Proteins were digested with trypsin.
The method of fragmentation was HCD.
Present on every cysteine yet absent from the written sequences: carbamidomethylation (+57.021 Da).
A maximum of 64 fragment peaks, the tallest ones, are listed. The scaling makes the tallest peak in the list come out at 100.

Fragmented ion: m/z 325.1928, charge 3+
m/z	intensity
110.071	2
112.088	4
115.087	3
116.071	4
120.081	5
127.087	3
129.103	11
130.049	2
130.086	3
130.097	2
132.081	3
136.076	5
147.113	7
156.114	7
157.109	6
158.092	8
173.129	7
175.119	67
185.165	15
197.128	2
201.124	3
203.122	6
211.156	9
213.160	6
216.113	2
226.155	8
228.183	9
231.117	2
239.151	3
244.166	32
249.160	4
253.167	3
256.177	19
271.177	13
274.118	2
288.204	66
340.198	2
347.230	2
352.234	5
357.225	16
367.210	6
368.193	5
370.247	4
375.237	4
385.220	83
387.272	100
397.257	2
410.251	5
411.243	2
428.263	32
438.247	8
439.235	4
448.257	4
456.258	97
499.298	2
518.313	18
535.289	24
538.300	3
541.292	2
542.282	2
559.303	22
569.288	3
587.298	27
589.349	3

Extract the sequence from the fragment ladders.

Charge 3+ and m/z 325.1928 put the neutral mass of the precursor at 972.557 Da.

y ions, from the C-terminus, starting at water plus a proton (19.018):
y1 175.119: +156.101 = R
y2 288.204: +113.085 = L/I
y3 387.272: +99.068 = V
y4 518.313: +131.041 = M
y5 589.349: +71.036 = A
What remains between the final y ion and the whole peptide (MH+)? 384.21 = a gap that this step does not resolve

b ions, from the N-terminus, starting at a proton (1.007):
b2 256.177: +255.170 = a gap that fits R + V (order open)
b3 385.220: +129.043 = E
b4 456.258: +71.038 = A
b5 587.298: +131.040 = M
From the last b ion up to MH+ less water: 368.26 = a gap that this step does not resolve

Reading, N- to C-terminus: [255.170 Da]EAMVLR (unresolved stretches are given as masses). I and L are not distinguished.

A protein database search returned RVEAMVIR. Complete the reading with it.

Gap 255.170 -> RV (255.170)
Whole peptide: calculated 972.554 Da, measured 972.557.

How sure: 0.99
Peak identities:
mz,ion
112.088,imm(R-NH3)
157.109,y1-H2O+
158.092,y1-NH3+
175.119,y1+
185.165,VI-CO internal
203.122,MV-CO internal
213.160,VI internal
228.183,a2+
231.117,MV internal
239.151,b2-NH3+
256.177,b2+
271.177,y2-NH3+
288.204,y2+
357.225,a3+
367.210,b3-H2O+
368.193,b3-NH3+
370.247,y3-NH3+
385.220,b3+
387.272,y3+
428.263,a4+
438.247,b4-H2O+
439.235,b4-NH3+
456.258,b4+
518.313,y4+
559.303,a5+
569.288,b5-H2O+
587.298,b5+
589.349,y5+